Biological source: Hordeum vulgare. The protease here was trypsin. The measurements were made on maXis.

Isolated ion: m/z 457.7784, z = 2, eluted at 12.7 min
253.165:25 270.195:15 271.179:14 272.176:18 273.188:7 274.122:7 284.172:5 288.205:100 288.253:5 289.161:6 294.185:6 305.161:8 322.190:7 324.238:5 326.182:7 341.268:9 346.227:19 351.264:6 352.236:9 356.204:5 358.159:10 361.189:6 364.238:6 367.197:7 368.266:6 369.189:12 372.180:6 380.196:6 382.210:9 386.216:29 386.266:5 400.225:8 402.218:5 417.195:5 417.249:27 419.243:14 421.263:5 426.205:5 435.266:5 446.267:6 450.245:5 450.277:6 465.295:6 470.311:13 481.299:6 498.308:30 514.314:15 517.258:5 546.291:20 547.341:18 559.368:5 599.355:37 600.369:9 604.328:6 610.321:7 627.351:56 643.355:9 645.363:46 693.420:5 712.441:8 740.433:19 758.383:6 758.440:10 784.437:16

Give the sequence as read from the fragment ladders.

A neutral mass of 913.542 Da follows from the precursor at m/z 457.7784 with charge 2+.

Take water plus a proton (19.018) as the start and read the y series from the C-terminus:
y2 288.205: +269.187 = a gap (could be L/I + R, in either order)
y3 417.249: +129.044 = E
y4 546.291: +129.042 = E
y5 645.363: +99.072 = V
Spacing between the final y ion and MH+: 269.19 = a gap (could be L/I + R, in either order)

b ions: N-terminus first, starting mass one proton (1.007):
b2 270.195: +269.188 = a gap (could be L/I + R, in either order)
b4 498.308: +228.113 = a gap (could be D + L/I, or E + V, or M + P, in either order)
b5 627.351: +129.043 = E
b6 740.433: +113.082 = L/I
Step from the last b ion to MH+ less water: 156.11 = R

So far the sequence reads {269.188}VEELR, with masses in place of the unread parts. Each L may be isoleucine.

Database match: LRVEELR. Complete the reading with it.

Gap 269.188 -> LR (269.185)
The peptide's calculated mass is 913.535 Da.

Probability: 95%
Peak annotations: 288.205 = y2, 417.249 = y3, 546.291 = y4, 645.363 = y5, 270.195 = b2, 498.308 = b4, 627.351 = b5, 740.433 = b6, 271.179 = y2-NH3, 400.225 = y3-NH3, 784.437 = y6-NH3, 253.165 = b2-NH3, 352.236 = b3-NH3, 610.321 = b5-NH3, 341.268 = a3, 470.311 = a4, 599.355 = a5, 712.441 = a6, 372.180 = internal EEL